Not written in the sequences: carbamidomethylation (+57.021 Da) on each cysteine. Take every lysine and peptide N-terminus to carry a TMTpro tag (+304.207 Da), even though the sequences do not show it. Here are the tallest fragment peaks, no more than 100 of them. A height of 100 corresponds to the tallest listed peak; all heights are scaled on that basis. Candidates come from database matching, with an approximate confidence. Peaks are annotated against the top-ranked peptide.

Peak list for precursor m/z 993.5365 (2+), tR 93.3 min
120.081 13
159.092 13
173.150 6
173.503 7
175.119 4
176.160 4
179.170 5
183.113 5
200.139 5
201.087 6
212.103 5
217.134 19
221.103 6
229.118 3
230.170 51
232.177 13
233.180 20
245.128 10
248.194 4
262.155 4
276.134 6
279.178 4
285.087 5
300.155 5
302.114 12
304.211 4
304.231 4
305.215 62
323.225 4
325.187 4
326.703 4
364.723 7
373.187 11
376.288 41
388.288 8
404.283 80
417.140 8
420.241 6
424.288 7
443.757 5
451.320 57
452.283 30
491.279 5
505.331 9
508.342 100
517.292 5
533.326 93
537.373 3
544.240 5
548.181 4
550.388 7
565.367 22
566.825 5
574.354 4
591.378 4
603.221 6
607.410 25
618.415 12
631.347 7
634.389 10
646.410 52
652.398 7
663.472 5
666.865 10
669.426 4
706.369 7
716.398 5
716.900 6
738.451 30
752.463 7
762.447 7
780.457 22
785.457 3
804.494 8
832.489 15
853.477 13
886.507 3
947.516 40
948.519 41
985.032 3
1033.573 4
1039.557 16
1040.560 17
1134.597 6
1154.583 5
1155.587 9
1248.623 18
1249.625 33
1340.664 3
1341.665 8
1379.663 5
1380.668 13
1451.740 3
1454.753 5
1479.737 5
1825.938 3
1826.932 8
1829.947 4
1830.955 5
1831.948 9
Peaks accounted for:
y2 508.342
b2 533.326
b1 404.283
whole tag 305.215
y1 451.320
b3 646.410
a1 376.288
b5 iso1 948.519
b5 947.516
y4 738.451
y3 607.410
b7 1248.623
y6 iso1 1040.560
y6 1039.557
b4 832.489
imm W 159.092
y5 853.477
a3 618.415
int. WD 302.114
a2 505.331
a4 804.494
int. DWD 417.140
int. WDWD 603.221
y7 1154.583
b8 1379.663
int. ELWD 544.240
int. DWDM 548.181
prec-NH3^2+ 985.032
y8 1340.664
Likeliest peptide: VELWDWDMVGK (confidence 99%)
Chemical formula: C80[13C]14H142N16[15N]4O24S; Monoisotopic mass: 1985.0578 Da; Error: +0.3 ppm

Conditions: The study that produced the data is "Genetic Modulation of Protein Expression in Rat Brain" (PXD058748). organism=Rattus norvegicus. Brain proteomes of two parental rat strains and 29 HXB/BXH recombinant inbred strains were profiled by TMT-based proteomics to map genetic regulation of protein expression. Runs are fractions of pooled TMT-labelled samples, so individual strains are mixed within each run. Sample details: material: whole brain. Digestion of the proteins employed trypsin. Run on Orbitrap Fusion, fragmented with HCD.